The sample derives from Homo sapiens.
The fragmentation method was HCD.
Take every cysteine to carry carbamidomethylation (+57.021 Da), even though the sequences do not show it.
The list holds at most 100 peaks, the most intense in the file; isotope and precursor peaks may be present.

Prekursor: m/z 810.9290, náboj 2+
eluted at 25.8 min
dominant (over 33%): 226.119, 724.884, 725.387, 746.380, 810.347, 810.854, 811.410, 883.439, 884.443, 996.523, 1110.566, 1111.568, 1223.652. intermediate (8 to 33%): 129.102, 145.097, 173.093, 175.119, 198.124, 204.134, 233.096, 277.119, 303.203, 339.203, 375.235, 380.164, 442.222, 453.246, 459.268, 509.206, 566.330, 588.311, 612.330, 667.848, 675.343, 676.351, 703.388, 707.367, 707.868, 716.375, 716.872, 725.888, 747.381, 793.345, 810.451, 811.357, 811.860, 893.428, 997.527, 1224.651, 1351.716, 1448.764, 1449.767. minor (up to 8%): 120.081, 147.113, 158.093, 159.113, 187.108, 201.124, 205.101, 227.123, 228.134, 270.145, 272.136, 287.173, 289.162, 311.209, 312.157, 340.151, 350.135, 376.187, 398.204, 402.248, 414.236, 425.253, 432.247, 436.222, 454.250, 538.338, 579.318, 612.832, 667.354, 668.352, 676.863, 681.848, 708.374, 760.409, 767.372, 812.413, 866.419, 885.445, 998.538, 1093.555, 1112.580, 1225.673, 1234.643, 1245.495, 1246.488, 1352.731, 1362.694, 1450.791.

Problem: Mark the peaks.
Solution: 175.119 = y1, 289.162 = y2, 402.248 = y3, 459.268 = y4, 588.311 = y5, 675.343 = y6, 746.380 = y7, 883.439 = y8, 442.222 = y8²⁺, 996.523 = y9, 1110.566 = y10, 1223.652 = y11, 612.330 = y11²⁺, 1351.716 = y12, 1448.764 = y13, 724.884 = y13²⁺, 760.409 = y14²⁺, 173.093 = b2, 270.145 = b3, 398.204 = b4, 158.093 = y1-NH3, 272.136 = y2-NH3, 866.419 = y8-NH3, 667.354 = y12-H2O²⁺, 667.848 = y12-NH3²⁺, 716.375 = y13-NH3²⁺, 145.097 = a2, 198.124 = int. PQ-CO, 226.119 = int. PQ, 228.134 = int. LN, 339.203 = int. PQL, 453.246 = int. PQLN, 566.330 = int. PQLNI, 703.388 = int. PQLNIH, 227.123 = int. PQ isotope, 454.250 = int. PQLN isotope, 612.832 = y11²⁺ isotope, 668.352 = y12-NH3²⁺ isotope, 676.351 = y6 isotope, 716.872 = y13-NH3²⁺ isotope, 725.387 = y13²⁺ isotope, 725.888 = y13²⁺ 2nd isotope, 747.381 = y7 isotope, 884.443 = y8 isotope, 885.445 = y8 2nd isotope, 997.527 = y9 isotope, 998.538 = y9 2nd isotope, 1111.568 = y10 isotope, 1112.580 = y10 2nd isotope, 1224.651 = y11 isotope, 1352.731 = y12 isotope, 1449.767 = y13 isotope

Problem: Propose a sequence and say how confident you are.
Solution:
#1 TAPQLNIHASEGINR, high

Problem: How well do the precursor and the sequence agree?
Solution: The deviation from the calculated m/z of 810.9263 is +3.4 ppm.

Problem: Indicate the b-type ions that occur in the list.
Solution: b2, b3 and b4.

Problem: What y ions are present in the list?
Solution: y1, y2, y3, y4, y5, y6, y7, y8, y9, y10, y11, y12, y13 and y14.

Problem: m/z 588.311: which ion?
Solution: The ion observed at m/z 588.311 is y5. It represents the last 5 residues (EGINR), charge 1+.